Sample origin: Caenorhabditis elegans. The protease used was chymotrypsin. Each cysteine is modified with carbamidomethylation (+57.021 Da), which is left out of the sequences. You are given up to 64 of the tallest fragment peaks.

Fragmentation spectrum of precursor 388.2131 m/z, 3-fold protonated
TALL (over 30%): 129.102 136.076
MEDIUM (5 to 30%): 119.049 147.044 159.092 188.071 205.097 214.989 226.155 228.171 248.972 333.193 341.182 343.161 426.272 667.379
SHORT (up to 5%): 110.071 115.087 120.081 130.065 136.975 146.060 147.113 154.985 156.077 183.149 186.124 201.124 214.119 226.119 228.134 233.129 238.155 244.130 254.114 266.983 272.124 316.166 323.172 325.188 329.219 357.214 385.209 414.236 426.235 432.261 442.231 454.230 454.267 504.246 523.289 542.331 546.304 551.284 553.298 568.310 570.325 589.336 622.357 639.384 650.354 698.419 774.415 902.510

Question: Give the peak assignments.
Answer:
mz,ion
136.08,Imm-Y
333.19,y2
341.18,PKD internal
343.16,DIN internal
159.09,Imm-W
205.10,y1
667.38,PKDINV internal
568.31,PKDIN internal
454.27,PKDI internal
442.23,DINV internal
316.17,y2-NH3
504.25,b4
902.51,y7
432.26,y3
774.42,y6
357.21,KDI internal
546.30,y4
233.13,a2

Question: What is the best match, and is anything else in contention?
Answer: {"YPKDINVKW": "99%"}

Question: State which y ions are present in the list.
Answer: y1, y2, y3, y4, y6 and y7.